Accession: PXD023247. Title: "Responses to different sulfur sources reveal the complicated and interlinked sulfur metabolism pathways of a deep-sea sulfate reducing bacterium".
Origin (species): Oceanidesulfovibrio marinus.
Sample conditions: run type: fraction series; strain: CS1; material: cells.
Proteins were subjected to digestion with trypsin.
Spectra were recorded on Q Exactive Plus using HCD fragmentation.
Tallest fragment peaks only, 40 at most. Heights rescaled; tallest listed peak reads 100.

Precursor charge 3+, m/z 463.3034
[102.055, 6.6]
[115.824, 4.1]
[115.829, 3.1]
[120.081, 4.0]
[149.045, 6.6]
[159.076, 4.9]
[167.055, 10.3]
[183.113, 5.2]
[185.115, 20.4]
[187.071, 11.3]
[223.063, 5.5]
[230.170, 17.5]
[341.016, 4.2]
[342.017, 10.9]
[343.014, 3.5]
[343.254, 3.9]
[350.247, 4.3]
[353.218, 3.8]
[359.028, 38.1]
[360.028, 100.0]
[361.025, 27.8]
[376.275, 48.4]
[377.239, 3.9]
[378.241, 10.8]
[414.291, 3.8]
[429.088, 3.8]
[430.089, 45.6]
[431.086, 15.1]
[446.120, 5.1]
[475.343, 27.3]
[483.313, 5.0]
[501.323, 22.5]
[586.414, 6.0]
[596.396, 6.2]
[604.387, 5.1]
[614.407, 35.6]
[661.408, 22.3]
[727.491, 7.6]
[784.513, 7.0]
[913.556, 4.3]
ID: [+229.1629]-LASLLGEVK[+229.1629] - 99%
Modifications: a TMT 6/10/11-plex tag on the N-terminus and a TMT 6/10/11-plex tag on K9
Molecular formula: C58[13C]8H116N12[15N]2O17
Mass error: +2.3 ppm
Explained intensity: 39%
Protein match: Indolepyruvate oxidoreductase subunit IorA (iorA, A0ABX6NCR0)
Residues: 291-299
Species: Oceanidesulfovibrio marinus
What each peak is: 376.275 y1, 475.343 y2, 604.387 y3, 661.408 y4, 343.254 b1, 414.291 b2, 501.323 b3, 614.407 b4, 727.491 b5, 784.513 b6, 913.556 b7, 483.313 b3-H2O, 596.396 b4-H2O, 586.414 a4, 102.055 imm(E), 230.170 tag ion